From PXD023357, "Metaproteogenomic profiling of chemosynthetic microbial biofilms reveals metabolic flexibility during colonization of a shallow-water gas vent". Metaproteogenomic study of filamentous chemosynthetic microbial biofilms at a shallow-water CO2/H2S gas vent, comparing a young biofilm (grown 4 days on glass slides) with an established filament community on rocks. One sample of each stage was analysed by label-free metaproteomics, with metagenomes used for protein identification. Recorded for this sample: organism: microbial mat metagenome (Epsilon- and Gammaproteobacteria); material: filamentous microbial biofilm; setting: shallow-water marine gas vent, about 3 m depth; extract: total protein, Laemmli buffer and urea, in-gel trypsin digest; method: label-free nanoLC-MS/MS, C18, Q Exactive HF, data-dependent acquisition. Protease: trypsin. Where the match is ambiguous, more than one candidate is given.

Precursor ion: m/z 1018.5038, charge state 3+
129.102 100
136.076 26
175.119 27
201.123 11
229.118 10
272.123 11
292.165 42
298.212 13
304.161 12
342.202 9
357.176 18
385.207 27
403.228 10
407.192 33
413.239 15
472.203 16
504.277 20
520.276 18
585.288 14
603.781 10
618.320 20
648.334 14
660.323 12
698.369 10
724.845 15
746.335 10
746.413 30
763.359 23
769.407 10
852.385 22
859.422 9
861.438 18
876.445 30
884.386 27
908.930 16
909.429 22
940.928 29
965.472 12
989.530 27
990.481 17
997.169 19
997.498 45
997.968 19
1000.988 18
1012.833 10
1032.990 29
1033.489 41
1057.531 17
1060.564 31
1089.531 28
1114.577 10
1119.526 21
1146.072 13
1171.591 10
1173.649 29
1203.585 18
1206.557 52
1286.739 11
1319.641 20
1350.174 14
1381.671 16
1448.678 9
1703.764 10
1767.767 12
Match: YKDLQDIIAILGM[Oxidation]DELSEEDKNTVER (near certain)
Monoisotopic mass: 3052.4911 Da
Bond coverage: 22 of 25
Matched peaks:
m/z 136.08: imm. Y
m/z 175.12: y1
m/z 201.12: int LS
m/z 229.12: int DL
m/z 292.17: b2
m/z 298.21: int IIA
m/z 304.16: y2
m/z 342.20: int DII
m/z 357.18: int DLQ
m/z 403.23: y3
m/z 407.19: b3
m/z 413.24: int DIIA
m/z 472.20: int DLQD
m/z 504.28: y4
m/z 520.28: b4
m/z 603.78: y10²⁺
m/z 618.32: y5
m/z 648.33: b5
m/z 660.32: y11²⁺
m/z 724.85: y12²⁺
m/z 746.34: b6-NH3
m/z 746.41: y6
m/z 763.36: b6
m/z 852.39: y15-CH4SO²⁺
m/z 859.42: b7-NH3
m/z 861.44: y7
m/z 876.45: b7
m/z 884.39: y15²⁺
m/z 908.93: y16-CH4SO²⁺
m/z 909.43: y16-CH4SO²⁺+i
m/z 940.93: y16²⁺
m/z 989.53: b8
m/z 990.48: y8
m/z 997.17: prec-CH4SO³⁺
m/z 997.50: prec-CH4SO³⁺+i
m/z 1000.99: y18-CH4SO²⁺
m/z 1012.83: prec-NH3³⁺
m/z 1032.99: y18²⁺
m/z 1033.49: y18²⁺+i
m/z 1057.53: y19-CH4SO²⁺
m/z 1060.56: b9
m/z 1089.53: y19²⁺
m/z 1119.53: y9
m/z 1146.07: y20²⁺
m/z 1171.59: y21-CH4SO²⁺
m/z 1173.65: b10
m/z 1203.59: y21²⁺
m/z 1206.56: y10
m/z 1286.74: b11
m/z 1319.64: y11
m/z 1381.67: y24²⁺
m/z 1448.68: y12
m/z 1703.76: y15-CH4SO
m/z 1767.77: y15